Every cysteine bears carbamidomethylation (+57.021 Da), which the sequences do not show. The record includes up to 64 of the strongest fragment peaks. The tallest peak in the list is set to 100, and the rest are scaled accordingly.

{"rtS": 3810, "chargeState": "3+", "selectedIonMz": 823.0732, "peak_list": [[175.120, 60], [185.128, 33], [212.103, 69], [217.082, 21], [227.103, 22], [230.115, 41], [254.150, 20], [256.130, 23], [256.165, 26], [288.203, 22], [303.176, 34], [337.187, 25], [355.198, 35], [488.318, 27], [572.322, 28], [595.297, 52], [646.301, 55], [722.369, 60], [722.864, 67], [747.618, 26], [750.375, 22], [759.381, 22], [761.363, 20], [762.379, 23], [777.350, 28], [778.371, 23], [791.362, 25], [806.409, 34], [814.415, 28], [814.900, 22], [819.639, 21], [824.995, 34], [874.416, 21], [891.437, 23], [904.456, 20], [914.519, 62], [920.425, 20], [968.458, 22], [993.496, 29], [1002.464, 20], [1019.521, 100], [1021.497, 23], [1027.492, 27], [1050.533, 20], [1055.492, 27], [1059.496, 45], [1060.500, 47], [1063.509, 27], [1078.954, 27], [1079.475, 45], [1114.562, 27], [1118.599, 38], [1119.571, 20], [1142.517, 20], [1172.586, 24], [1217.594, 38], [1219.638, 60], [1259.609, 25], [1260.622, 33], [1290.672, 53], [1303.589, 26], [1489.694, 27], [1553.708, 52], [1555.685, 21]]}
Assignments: 175.120 -> y_1 +R | 288.203 -> y_2 +I | 488.318 -> y_4 +TV | 750.375 -> y_6 +M[+15.9949]D | 968.458 -> y_7 +W[+31.9898] | 1055.492 -> y_8 +S | 1142.517 -> y_9 +S | 1553.708 -> y_13 | 777.350 -> y_13++ | 1027.492 -> y_17++ | 230.115 -> b_3 +ASA | 914.519 -> b_9 | 904.456 -> y_7-CH4SO | 1489.694 -> y_13-CH4SO | 212.103 -> b_3-H2O | 256.165 -> internal ALA
Peptide call: ASALACLKVPEANSSW[+31.9898]M[+15.9949]DTVIR
Confidence: weak

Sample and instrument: The study covers Homo sapiens and Mus musculus. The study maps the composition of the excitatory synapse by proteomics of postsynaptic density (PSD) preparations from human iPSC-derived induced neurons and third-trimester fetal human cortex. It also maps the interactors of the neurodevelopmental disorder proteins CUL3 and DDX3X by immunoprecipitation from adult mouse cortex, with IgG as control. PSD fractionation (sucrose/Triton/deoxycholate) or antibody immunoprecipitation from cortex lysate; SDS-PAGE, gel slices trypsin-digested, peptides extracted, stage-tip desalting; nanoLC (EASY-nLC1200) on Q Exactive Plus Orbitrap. Conditions of this sample: strain: hiPSC-derived induced neurons; material: induced neurons; time: 3 weeks; extract: postsynaptic density fraction. For digestion, trypsin was used. The data were collected using HCD fragmentation.